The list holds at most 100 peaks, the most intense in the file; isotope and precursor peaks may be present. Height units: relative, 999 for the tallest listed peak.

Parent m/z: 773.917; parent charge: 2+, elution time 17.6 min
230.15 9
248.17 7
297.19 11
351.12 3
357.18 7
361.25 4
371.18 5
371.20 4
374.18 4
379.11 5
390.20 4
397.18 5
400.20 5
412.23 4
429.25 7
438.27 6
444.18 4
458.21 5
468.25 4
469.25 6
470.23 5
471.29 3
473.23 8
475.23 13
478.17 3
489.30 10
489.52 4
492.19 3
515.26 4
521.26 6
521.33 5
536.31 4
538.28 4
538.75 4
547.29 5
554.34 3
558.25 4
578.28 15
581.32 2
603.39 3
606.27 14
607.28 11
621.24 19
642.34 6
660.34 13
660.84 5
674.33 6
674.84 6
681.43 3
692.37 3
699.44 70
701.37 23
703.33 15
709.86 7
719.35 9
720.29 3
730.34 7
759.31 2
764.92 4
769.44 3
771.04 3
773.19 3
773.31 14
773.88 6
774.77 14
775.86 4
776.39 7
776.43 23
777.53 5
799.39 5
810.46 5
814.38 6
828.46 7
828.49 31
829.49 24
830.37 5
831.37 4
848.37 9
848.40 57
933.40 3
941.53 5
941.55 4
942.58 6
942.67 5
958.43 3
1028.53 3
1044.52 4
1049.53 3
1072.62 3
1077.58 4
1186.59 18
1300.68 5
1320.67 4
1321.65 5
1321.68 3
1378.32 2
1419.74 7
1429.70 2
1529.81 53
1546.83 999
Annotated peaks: 230.15 y2-H2O | 361.25 y3 | 371.18 b3-NH3 | 458.21 b4-NH3 | 471.29 y8++ | 473.23 b8++ | 475.23 b4 | 489.30 y4 | 521.26 b9-NH3++ | 578.28 a5 | 606.27 b5 | 607.28 b5 isotope | 660.34 y11++ | 660.84 y11++ isotope | 681.43 y6-H2O | 699.44 y6 | 701.37 y12-NH3++ | 709.86 y12++ | 719.35 b6 | 764.92 p-H2O++ | 810.46 y7-H2O | 828.49 y7 | 829.49 y7 isotope | 848.40 b7 | 941.55 y8 | 1072.62 y9 | 1186.59 b10 | 1546.83 p
Call: KVC[Carbamidomethyl]SMLEPLQITK
Confidence: 99%
Elemental formula: C67H119N17O20S2
Theoretical neutral mass: 1545.8259 Da
Matched intensity: 76%
From protein: Beta-galactosidase (Amuc_1686, B2UM60)
Position in protein: 164-176
Protein's organism: Akkermansia muciniphila
Neutral mass: 1545.819 Da
Order not fixed by the main ion series: C3-S4, I11-K13

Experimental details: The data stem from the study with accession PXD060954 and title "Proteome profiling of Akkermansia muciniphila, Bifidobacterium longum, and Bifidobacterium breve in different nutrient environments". Sample origin: Akkermansia muciniphila ATCC BAA-835. Experimental condition: strain: ATCC BAA-835; treatment: monoculture; medium: BHI base medium; material: cell pellet; time: 24 h. Protein digestion was performed with trypsin. MS used: timsTOF Pro.